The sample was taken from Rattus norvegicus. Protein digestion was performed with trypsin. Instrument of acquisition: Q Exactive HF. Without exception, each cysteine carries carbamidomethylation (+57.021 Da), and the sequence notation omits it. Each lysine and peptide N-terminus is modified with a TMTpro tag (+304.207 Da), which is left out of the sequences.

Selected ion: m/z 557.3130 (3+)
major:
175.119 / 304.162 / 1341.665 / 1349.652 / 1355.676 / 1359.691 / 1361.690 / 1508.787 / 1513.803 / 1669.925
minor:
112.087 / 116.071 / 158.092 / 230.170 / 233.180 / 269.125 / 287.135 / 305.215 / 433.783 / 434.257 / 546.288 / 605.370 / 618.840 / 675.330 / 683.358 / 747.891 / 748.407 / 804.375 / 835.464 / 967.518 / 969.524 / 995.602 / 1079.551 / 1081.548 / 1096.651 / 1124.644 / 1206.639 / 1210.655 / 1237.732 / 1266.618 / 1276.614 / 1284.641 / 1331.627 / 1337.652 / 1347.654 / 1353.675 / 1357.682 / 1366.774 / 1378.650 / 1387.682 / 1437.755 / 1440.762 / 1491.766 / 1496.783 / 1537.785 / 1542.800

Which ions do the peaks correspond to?
175.119 = y1, 304.162 = y2, 546.288 = y4, 675.330 = y5, 804.375 = y6, 618.840 = y7^2, 434.257 = b1, 433.783 = b2^2, 995.602 = b3, 1124.644 = b4, 1237.732 = b5, 1366.774 = b6, 748.407 = b7^2, 158.092 = y1-NH3, 287.135 = y2-NH3, 1096.651 = a4, 835.464 = precursor^2, 1669.925 = precursor, 112.087 = immonium R-NH3, 305.215 = tag ion

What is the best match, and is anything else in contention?
EKEELEER (prob. 0.99)

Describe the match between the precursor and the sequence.
The mass error is -0.5 ppm, as the calculated m/z is 557.3133.

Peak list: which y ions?
y1, y2, y4, y5, y6 and y7.

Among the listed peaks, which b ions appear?
b1, b2, b3, b4, b5, b6 and b7.

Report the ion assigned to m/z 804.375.
Peak at m/z 804.375, assigned y6: the last 6 residues (EELEER), charge 1+.